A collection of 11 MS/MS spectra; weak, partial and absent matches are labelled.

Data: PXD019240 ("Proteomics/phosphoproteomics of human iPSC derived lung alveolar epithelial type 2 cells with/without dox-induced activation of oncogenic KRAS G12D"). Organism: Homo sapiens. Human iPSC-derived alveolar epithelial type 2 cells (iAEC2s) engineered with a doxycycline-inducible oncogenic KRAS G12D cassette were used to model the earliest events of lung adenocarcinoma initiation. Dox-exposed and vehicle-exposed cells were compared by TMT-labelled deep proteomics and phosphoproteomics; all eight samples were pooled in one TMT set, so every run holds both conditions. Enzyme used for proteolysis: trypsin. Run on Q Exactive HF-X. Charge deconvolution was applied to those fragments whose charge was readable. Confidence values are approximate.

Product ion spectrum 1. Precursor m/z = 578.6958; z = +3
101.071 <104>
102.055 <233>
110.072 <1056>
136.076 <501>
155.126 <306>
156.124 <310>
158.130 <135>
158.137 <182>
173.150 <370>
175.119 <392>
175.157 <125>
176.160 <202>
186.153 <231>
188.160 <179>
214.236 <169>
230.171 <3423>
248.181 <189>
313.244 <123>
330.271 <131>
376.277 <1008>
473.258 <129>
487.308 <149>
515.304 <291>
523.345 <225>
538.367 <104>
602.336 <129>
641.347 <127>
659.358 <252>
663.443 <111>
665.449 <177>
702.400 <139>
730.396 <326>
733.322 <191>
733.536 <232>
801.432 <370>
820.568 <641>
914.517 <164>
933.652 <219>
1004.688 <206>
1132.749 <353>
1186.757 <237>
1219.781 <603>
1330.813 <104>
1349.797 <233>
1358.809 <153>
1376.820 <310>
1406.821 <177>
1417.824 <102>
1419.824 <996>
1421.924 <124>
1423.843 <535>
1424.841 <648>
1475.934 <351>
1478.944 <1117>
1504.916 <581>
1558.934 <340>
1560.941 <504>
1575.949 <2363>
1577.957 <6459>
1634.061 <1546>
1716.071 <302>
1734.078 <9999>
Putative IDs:
1. [+229.1629]-GK[+100.0160]SGAALSK[+229.1629]K[+229.1629] - 0.40
Neutral mass: 1733.066 Da
Peak labels: y_1 +K[+229.1629] (376.277); y_2 +K[+229.1629] (733.536); y_3 +S (820.568); y_4 +L (933.652); y_5 +A (1004.688); y_6++ +A (538.367); y_7 +G (1132.749); y_8 +S (1219.781); b_2 +[+229.1629]-GK[+100.0160] (515.304); b_3 +S (602.336); b_4 +G (659.358); b_5 +A (730.396); b_6 +A (801.432); b_7 +L (914.517); b_9 +SK[+229.1629] (1358.809); b_4-H2O (641.347); a_2 (487.308); a_5 (702.400); a_9 (1330.813); precursor (1734.078); tag ion (230.171)

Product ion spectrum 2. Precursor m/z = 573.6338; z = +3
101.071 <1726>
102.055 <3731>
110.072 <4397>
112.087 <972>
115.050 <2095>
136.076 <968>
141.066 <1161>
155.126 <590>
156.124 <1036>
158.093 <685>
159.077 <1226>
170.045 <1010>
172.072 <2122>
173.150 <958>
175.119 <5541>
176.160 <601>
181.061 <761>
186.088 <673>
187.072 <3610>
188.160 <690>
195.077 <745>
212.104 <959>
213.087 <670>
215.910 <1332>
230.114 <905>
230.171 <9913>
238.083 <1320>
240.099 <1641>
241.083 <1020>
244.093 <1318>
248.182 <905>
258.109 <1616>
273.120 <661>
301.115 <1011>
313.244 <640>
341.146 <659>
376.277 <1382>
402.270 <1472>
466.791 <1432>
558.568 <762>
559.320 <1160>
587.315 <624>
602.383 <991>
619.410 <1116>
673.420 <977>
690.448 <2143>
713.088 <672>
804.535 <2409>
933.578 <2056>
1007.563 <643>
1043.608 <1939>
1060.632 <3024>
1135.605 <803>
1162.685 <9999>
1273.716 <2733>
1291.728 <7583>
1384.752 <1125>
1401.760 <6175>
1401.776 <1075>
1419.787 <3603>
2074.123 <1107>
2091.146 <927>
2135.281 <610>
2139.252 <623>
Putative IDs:
1. GGGEQETQELASK[+229.1629]R - 0.99
Calculated mass: 1717.8798 Da | Explained intensity: 41% | Neutral mass: 1717.880 Da
Peak labels: y_1 +R (175.119); y_3 +SK[+229.1629] (619.410); y_4 +A (690.448); y_5++ +L (402.270); y_6++ +E (466.791); y_7 +Q (1060.632); b_2 +GG (115.050); b_3 +G (172.072); b_4 +E (301.115); y_1-NH3 (158.093); y_3-NH3 (602.383); y_4-NH3 (673.420); y_7-NH3 (1043.608); y_10-NH3 (1401.760); a_4 (273.120); int(GGE) (244.093); immonium Q (101.071); immonium E (102.055); immonium R-NH3 (112.087); tag ion (230.171)

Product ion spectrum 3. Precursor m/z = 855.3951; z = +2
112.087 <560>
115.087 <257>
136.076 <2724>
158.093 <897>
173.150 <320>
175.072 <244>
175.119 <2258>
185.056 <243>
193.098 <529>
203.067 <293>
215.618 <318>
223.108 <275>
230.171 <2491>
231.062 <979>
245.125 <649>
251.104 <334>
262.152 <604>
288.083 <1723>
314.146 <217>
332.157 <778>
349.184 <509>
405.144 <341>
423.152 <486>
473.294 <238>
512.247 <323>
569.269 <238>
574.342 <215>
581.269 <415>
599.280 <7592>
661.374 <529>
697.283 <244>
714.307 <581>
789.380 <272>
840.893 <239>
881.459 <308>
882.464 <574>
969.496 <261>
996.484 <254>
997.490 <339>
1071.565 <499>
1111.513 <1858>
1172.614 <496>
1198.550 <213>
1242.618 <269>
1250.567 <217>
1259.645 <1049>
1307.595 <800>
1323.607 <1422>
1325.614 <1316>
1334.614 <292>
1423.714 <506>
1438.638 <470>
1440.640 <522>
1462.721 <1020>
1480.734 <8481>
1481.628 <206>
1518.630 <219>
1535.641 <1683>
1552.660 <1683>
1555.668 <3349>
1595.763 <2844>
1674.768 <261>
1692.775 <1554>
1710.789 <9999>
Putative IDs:
1. DDGYSTK[+229.1629]DSYSSR - 0.99
Calculated mass: 1708.7743 Da | Explained intensity: 41% | Neutral mass: 1708.776 Da
Peak labels: y_1 +R (175.119); y_2 +S (262.152); y_3 +S (349.184); y_4 +Y (512.247); y_5 +S (599.280); y_6 +D (714.307); y_7 +K[+229.1629] (1071.565); y_8 +T (1172.614); y_9 +S (1259.645); b_2 +DD (231.062); b_3 +G (288.083); b_7 (996.484); b_8 +D (1111.513); b_9 +S (1198.550); y_1-NH3 (158.093); y_2-NH3 (245.125); y_3-NH3 (332.157); y_5-H2O (581.269); y_6-NH3 (697.283); y_9-NH3 (1242.618); a_2 (203.067); int(DGYS) (423.152); int(TK[+229.1629]D) (574.342); int(STK[+229.1629]D) (661.374); immonium R-NH3 (112.087); immonium Y (136.076); tag ion (230.171)

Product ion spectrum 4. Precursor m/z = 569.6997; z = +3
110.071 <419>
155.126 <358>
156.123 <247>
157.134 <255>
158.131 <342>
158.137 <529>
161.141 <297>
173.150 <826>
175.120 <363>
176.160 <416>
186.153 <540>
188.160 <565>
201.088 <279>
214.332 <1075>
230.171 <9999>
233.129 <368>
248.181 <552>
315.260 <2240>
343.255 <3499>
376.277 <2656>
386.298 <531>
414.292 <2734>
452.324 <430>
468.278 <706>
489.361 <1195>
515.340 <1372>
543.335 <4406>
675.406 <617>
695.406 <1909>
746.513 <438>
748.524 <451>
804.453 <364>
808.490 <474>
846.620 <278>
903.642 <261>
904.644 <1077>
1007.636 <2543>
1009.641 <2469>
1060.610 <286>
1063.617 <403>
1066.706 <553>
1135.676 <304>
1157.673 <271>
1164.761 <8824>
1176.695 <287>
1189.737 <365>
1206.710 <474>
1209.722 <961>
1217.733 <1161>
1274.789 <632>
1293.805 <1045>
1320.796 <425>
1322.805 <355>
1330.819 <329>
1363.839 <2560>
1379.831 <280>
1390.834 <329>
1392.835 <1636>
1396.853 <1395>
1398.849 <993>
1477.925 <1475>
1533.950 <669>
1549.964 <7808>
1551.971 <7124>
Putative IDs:
1. [+229.1629]-LAEPYGK[+229.1629]IK[+229.1629] selected as M+1 - 0.99
Calculated mass: 1705.0747 Da | Explained intensity: 41% | Neutral mass: 1706.077 Da (M+1 peak)
Peak labels: y_1 +K[+229.1629] (376.277); y_2 +I (489.361); y_3 +K[+229.1629] (846.620); y_4 +G (903.642); y_4++ (452.324); y_5 +Y (1066.706); y_8 +AEP (1363.839); b_1 +[+229.1629]-L (343.255); b_2 +A (414.292); b_3 +E (543.335); b_7 (1217.733); b_8 +I (1330.819); y_7-H2O (1274.789); a_1 (315.260); a_2 (386.298); a_3 (515.340); a_7 (1189.737); int(PYGK[+229.1629]) (675.406); tag ion (230.171); y_4 M+1 (904.644)

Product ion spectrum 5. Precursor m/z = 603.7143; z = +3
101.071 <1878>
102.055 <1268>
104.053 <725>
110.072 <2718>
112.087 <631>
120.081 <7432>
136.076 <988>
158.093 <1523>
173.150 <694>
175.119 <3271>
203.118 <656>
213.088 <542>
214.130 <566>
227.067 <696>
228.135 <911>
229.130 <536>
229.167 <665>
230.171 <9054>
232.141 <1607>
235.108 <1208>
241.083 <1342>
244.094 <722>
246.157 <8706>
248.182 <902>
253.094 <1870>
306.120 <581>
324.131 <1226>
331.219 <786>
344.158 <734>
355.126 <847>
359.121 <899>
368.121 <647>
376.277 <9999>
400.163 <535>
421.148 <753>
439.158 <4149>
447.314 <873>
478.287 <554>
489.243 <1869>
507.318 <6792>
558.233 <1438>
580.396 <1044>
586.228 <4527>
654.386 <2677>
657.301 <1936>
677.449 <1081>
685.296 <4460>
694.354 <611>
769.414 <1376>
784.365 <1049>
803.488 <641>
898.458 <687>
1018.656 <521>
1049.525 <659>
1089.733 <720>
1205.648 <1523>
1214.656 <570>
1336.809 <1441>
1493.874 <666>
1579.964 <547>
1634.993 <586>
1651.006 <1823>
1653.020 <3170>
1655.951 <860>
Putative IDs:
1. [+229.1629]-TFLGK[+229.1629]LNEAK[+229.1629] selected as M+1 - 0.65
Neutral mass: 1808.121 Da (M+1 peak)
Peak labels: y_1 +K[+229.1629] (376.277); y_2 +A (447.314); y_5 +LNE (803.488); b_1 +[+229.1629]-T (331.219); b_2 +F (478.287); immonium E (102.055); immonium F (120.081); tag ion (230.171)

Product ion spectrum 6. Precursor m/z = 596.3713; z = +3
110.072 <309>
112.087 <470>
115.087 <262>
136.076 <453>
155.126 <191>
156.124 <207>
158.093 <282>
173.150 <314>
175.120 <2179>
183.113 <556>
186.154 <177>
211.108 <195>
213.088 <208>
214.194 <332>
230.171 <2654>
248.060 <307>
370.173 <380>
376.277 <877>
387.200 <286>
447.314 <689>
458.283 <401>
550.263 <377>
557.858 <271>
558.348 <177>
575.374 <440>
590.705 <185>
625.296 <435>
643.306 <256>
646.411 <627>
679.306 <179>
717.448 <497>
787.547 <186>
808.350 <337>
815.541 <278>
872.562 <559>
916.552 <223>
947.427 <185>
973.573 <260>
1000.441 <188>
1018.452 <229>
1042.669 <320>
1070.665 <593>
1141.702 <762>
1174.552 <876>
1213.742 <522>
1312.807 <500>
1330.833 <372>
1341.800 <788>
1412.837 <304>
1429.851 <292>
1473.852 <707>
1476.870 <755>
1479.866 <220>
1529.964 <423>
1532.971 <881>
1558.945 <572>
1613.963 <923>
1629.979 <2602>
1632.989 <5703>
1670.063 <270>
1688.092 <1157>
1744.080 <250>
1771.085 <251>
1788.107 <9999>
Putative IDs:
1. [+229.1629]-K[+100.0160]K[+229.1629]GPTAAQAK[+229.1629] - 0.40
Neutral mass: 1786.092 Da
Peak labels: y_1 +K[+229.1629] (376.277); y_2 +A (447.314); y_3 +Q (575.374); y_4 +A (646.411); y_5 +A (717.448); b_1 +[+229.1629]-K[+100.0160] (458.283); b_2 +K[+229.1629] (815.541); b_3 +G (872.562); b_5 +PT (1070.665); b_6 +A (1141.702); y_3-NH3 (558.348); y_9-NH3 (1312.807); a_2 (787.547); a_5 (1042.669); tag ion (230.171)

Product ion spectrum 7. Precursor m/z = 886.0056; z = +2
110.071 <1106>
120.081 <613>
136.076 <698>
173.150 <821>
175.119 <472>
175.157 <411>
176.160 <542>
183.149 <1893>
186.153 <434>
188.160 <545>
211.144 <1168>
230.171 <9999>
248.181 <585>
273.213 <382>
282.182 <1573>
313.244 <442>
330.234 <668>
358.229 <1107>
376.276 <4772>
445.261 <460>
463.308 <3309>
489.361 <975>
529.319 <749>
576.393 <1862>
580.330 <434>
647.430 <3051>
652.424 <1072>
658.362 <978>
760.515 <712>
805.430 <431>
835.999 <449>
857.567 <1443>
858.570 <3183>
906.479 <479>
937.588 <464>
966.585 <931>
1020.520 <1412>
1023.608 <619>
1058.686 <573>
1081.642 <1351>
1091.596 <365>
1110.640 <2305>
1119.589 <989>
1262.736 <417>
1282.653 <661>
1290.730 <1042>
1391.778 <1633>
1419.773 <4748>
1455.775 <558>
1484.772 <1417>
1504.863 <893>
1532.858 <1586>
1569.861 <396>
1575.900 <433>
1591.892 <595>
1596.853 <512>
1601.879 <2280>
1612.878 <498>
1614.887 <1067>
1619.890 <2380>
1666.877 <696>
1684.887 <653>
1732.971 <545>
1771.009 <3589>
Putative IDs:
1. [+229.1629]-AK[+100.0160]EFTNVYIK[+229.1629] - 0.90
Calculated mass: 1769.9969 Da | Explained intensity: 35% | Neutral mass: 1769.997 Da
Peak labels: y_1 +K[+229.1629] (376.276); y_2 +I (489.361); y_3 +Y (652.424); y_6 +TNV (966.585); b_2 +[+229.1629]-AK[+100.0160] (529.319); b_3 +E (658.362); b_4 +F (805.430); b_5 +T (906.479); b_6 +N (1020.520); b_7 +V (1119.589); b_8 +Y (1282.653); a_1 (273.213); a_7 (1091.596); precursor (1771.009); immonium F (120.081); immonium Y (136.076); tag ion (230.171)

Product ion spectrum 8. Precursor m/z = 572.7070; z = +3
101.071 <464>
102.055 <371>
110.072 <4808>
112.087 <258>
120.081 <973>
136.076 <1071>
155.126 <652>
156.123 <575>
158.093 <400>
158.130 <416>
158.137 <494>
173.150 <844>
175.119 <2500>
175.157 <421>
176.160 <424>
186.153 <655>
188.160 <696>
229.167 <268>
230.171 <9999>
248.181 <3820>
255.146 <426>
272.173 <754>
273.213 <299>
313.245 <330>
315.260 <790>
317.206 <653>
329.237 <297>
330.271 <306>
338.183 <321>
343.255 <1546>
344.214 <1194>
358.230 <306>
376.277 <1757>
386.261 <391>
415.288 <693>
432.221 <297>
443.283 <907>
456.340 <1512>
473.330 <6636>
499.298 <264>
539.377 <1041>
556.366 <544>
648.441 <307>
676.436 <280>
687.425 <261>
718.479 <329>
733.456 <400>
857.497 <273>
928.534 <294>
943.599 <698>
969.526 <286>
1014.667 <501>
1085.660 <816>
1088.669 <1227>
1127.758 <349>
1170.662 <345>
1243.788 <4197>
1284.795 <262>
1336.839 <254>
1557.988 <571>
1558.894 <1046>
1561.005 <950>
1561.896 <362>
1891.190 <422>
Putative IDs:
1. [+229.1629]-NVIK[+229.1629]TLDPK[+229.1629] selected as M+1 - 0.99
Calculated mass: 1714.0961 Da | Explained intensity: 34% | Neutral mass: 1715.099 Da (M+1 peak)
Peak labels: y_1 +K[+229.1629] (376.277); y_2 +P (473.330); b_1 +[+229.1629]-N (344.214); b_2 +V (443.283); b_3 +I (556.366); b_5 +K[+229.1629]T (1014.667); b_6 +L (1127.758); a_2 (415.288); tag ion (230.171)

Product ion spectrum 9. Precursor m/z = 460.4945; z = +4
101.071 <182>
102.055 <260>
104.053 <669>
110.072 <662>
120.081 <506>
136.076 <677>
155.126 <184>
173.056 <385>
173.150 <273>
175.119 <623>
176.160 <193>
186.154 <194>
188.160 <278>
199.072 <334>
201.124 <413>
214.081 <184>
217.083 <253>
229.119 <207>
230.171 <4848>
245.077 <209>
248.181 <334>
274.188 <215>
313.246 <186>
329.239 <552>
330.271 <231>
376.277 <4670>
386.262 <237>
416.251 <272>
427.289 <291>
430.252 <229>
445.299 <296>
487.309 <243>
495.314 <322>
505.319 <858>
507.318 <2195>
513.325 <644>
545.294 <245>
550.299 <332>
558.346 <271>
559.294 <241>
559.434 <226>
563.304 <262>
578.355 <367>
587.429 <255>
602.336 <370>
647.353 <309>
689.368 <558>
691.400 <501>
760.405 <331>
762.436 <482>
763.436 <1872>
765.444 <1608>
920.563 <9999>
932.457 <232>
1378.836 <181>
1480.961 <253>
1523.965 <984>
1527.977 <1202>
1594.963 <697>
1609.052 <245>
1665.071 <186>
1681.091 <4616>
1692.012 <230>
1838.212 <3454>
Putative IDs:
1. GDASK[+229.1629]EDIDTAMK[+229.1629] - 0.80
Neutral mass: 1837.949 Da
Peak labels: y_1 +K[+229.1629] (376.277); y_2 +M (507.318); y_3 +A (578.355); b_2 +GD (173.056); b_7 (932.457); immonium E (102.055); immonium M (104.053); tag ion (230.171)

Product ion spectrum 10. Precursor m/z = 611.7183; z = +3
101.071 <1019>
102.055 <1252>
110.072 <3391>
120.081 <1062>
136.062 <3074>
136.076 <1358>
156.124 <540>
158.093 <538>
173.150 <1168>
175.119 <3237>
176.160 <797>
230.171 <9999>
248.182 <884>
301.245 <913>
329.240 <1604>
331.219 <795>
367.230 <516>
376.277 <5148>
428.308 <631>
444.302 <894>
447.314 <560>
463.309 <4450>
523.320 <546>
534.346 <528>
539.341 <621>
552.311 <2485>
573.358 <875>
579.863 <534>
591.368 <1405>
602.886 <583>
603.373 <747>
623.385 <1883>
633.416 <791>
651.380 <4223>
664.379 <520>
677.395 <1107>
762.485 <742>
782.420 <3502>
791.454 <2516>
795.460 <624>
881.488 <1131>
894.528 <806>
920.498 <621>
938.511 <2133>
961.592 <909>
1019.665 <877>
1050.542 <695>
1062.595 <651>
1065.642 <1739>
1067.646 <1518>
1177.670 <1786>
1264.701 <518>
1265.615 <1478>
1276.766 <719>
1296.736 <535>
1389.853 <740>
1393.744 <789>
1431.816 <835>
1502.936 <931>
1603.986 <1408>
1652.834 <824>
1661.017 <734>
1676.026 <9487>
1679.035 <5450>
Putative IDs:
1. [+229.1629]-TLLQEQK[+229.1629]SAK[+229.1629] - 0.90
Calculated mass: 1832.1340 Da | Explained intensity: 22% | Neutral mass: 1832.133 Da
Peak labels: y_1 +K[+229.1629] (376.277); y_2 +A (447.314); y_3 +S (534.346); y_5 +QK[+229.1629] (1019.665); y_7 +QE (1276.766); y_8 +L (1389.853); y_9 +L (1502.936); b_1 +[+229.1629]-T (331.219); b_2 +L (444.302); immonium Q (101.071); immonium E (102.055); tag ion (230.171)

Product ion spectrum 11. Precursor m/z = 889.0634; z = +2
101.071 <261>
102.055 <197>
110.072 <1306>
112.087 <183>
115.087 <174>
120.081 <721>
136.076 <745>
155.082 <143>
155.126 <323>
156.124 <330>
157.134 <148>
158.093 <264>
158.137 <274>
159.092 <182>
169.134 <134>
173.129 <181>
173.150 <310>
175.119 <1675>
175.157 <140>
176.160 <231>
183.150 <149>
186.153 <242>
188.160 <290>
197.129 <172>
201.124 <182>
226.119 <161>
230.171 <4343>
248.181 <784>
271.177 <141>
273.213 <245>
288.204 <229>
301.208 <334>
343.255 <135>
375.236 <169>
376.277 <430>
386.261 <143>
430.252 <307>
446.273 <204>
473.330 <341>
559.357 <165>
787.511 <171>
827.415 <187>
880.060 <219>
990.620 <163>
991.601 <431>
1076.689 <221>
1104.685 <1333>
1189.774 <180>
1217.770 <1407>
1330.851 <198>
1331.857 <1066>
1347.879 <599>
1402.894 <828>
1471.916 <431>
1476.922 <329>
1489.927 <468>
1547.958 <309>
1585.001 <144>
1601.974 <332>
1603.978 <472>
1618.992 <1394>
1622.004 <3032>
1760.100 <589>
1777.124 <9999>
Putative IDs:
1. [+229.1629]-AEK[+229.1629]GFLLLASLR selected as M+1 - 0.99
Calculated mass: 1775.1075 Da | Explained intensity: 34% | Neutral mass: 1776.112 Da (M+1 peak)
Peak labels: y_1 +R (175.119); y_2 +L (288.204); y_3 +S (375.236); y_4 +A (446.273); y_5 +L (559.357); b_1 +[+229.1629]-A (301.208); b_2 +E (430.252); b_3 +K[+229.1629] (787.511); b_5 +GF (991.601); b_6 +L (1104.685); b_7 +L (1217.770); b_8 +L (1330.851); y_1-NH3 (158.093); y_2-NH3 (271.177); a_1 (273.213); a_6 (1076.689); a_7 (1189.774); immonium E (102.055); immonium R-NH3 (112.087); immonium F (120.081); tag ion (230.171); b_8 M+1 (1331.857)